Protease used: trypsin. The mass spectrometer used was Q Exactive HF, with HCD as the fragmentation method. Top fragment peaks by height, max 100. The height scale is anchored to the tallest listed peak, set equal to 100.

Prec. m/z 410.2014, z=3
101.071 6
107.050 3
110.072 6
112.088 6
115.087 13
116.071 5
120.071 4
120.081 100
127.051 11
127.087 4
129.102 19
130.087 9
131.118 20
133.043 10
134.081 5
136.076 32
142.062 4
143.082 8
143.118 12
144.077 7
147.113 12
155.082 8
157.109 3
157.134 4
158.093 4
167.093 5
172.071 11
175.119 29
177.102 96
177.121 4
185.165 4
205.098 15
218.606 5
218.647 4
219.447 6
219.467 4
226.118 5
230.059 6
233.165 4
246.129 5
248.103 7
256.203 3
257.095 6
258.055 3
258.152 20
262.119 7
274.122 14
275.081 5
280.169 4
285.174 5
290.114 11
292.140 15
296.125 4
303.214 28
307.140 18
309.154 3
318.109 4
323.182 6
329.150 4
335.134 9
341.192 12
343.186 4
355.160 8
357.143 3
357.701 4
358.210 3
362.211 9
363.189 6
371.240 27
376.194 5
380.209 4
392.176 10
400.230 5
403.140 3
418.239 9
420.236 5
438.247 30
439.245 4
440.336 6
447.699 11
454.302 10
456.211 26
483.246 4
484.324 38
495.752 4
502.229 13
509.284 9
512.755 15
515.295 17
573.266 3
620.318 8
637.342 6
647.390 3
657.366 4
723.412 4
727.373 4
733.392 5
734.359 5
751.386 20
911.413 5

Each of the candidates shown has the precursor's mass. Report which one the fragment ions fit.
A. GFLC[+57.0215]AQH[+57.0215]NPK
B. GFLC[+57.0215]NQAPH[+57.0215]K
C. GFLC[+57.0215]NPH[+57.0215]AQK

Answer: B (GFLC[+57.0215]NQAPH[+57.0215]K).

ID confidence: fairly high, 90%
Peak annotations: 147.113 (y1+); 341.192 (y2+); 438.247 (y3+); 509.284 (y4+); 637.342 (y5+); 751.386 (y6+); 376.194 (y6++); 911.413 (y7+); 456.211 (y7++); 512.755 (y8++); 205.098 (b2+); 129.102 (y1-H2O+); 130.087 (y1-NH3+); 323.182 (y2-H2O+); 420.236 (y3-H2O+); 620.318 (y5-NH3+); 734.359 (y6-NH3+); 447.699 (y7-NH3++); 177.102 (a2+); 403.140 (int. C[+57.0215]NQ); 101.071 (Q immonium); 110.072 (H immonium); 120.081 (F immonium); 133.043 (C(cam) immonium)